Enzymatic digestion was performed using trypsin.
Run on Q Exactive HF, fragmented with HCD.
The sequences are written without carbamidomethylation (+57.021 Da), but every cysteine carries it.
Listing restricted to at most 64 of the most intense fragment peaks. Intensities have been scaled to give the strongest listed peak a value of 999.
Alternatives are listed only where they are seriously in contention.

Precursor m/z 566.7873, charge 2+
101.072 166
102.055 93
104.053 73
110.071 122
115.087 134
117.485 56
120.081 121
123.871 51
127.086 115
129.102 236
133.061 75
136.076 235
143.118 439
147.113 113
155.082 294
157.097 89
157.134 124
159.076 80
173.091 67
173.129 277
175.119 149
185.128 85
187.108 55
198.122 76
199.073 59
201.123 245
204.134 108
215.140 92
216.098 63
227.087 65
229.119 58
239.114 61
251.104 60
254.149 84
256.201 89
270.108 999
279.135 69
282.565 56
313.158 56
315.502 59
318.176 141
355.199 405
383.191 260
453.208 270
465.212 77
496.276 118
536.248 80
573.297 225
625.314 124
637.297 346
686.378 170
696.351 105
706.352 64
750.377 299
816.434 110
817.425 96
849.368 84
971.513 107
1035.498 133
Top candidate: PGDILTAM[Oxidation]NGK (0.99)
Modified residues: oxidation on M8 | Chemical formula: C47H81N13O17S | Monoisotopic mass: 1131.5594 Da | Precursor error: +0.6 ppm | Explained intensity: 48% | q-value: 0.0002 | Neutral mass: 1131.560 Da
Labelled peaks: y1 = 147.113, y2 = 204.134, y3 = 318.176, y4 = 465.212, y5 = 536.248, y6 = 637.297, y7 = 750.377, b2 = 155.082, b3 = 270.108, b4 = 383.191, b5 = 496.276, y1-H2O = 129.102, y2-NH3 = 187.108, y6-CH4SO = 573.297, y7-CH4SO = 686.378, y10-CH4SO = 971.513, a2 = 127.086, a4 = 355.199, immonium M = 104.053